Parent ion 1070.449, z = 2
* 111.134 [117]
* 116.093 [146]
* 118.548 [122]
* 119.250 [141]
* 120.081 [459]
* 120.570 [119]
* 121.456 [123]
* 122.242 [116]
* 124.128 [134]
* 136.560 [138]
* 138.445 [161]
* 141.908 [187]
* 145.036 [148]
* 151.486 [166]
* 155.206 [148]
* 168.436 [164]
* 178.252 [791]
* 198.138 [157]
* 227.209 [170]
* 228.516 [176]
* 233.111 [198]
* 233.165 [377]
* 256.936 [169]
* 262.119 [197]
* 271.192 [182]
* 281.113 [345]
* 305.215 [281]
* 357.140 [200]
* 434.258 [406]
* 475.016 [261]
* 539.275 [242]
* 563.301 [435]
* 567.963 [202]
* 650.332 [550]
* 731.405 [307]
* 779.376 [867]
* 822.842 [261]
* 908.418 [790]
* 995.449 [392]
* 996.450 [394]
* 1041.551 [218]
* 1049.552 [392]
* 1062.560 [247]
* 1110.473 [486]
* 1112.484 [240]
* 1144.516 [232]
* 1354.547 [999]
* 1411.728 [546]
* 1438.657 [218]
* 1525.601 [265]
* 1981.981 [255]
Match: [TMTpro]-EESEESDEDMGFGLFD
Estimated probability: 0.99
Close rivals: none
Explained intensity: 44%; Observed mass: 2138.883 Da; Stretches of unproven order: E8-D9, M10-L14, F15-D16
Interpreted peaks: 281.113 y2, 434.258 b1, 563.301 b2, 650.332 b3, 779.376 b4, 908.418 b5, 995.449 b6, 1110.473 b7, 1354.547 b9, 262.119 int. GFG, 120.081 immonium F, 305.215 tag ion, 996.450 b6 M+1

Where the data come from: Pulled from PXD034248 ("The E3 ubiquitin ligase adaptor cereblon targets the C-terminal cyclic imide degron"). The sample analysed here came from Homo sapiens. Digestion of the proteins employed trypsin. Which fragmentation method? HCD.